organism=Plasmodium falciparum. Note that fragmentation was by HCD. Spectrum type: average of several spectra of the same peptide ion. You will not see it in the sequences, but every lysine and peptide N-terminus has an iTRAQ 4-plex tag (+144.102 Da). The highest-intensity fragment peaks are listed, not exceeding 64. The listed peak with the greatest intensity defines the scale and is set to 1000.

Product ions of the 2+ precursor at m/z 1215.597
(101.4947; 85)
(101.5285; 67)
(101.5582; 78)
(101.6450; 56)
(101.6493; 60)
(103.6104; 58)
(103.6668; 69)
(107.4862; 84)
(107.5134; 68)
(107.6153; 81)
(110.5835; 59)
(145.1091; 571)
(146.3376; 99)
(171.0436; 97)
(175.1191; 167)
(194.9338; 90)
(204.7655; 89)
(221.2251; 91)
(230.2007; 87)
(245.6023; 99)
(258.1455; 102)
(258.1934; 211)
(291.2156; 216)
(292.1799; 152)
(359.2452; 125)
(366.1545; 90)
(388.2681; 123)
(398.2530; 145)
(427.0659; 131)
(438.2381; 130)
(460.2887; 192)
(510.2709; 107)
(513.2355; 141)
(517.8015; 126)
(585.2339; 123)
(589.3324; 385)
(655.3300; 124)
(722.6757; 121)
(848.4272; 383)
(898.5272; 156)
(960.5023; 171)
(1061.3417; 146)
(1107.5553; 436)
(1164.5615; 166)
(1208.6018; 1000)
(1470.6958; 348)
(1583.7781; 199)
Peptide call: LTTEEELFDTPLSFEEVMR
Confidence in the match: confident, 99%
Chemical formula: C105[13C]3H168N23[15N]O37S; Calculated mass: 2429.1794 Da; Cleavages seen: 8 of 18; Order not shown by the fragments: F8-D9, T10-M18
Marked peaks: tag ion = 145.11 | y1 = 175.12 | a1 = 230.20 | b1 = 258.19 | b2 = 359.25 | b3 = 460.29 | b4 = 589.33 | b7 = 960.50 | y10 = 1208.60 | y12 = 1470.70 | y13 = 1583.78